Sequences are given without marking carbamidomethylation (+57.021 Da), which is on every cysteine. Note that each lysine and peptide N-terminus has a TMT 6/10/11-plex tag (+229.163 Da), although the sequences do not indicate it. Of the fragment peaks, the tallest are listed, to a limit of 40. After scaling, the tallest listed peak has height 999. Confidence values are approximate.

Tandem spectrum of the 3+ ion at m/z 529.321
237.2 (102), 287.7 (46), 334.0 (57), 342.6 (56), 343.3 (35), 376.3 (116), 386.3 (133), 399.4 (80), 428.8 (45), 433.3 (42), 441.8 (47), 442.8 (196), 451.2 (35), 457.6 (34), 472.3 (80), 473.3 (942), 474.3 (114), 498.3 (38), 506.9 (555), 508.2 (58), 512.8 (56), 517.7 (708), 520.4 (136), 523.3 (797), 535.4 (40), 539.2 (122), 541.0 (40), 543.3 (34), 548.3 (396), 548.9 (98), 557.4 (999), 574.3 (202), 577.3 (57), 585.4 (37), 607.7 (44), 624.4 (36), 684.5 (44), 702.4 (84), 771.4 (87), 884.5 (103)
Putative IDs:
1. HGSLFLQTPK (99%)
Molecular formula: C68[13C]8H122N16[15N]2O18
Monoisotopic mass: 1584.9394 Da
Backbone bonds with an ion: 6 of 9
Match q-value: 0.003
Protein match: L-lactate dehydrogenase B chain (LDHB, P07195)
Neutral mass: 1584.941 Da
Specificity: one end was not made by the enzyme
Peak assignments:
y2²⁺	237.2
y3²⁺	287.7
y1	376.3
b5²⁺	386.3
y5-H2O²⁺	399.4
b6²⁺	442.8
y2	473.3
y2 isotope	474.3
b7²⁺	506.9
precursor-H2O³⁺	523.3
b8-H2O²⁺	548.3
b8²⁺	557.4
y3	574.3
b4	624.4
y4-H2O	684.5
y4	702.4
b5	771.4
b6	884.5

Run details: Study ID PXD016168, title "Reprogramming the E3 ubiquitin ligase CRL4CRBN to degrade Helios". In terms of species, the sample is from Homo sapiens. Sample details: run type: fraction series; strain: Jurkat; material: cells; health: T-cell acute lymphoblastic leukemia cell line; time: 4 hours; tmt channels: vehicle (DMSO) x3, ALV1 1 µM, ALV2 1 µM; fraction: 5. The protease used was trypsin. MS/MS on Orbitrap Fusion Lumos, fragmentation by CID. MS2 resolution: low (0.5 m/z tolerance).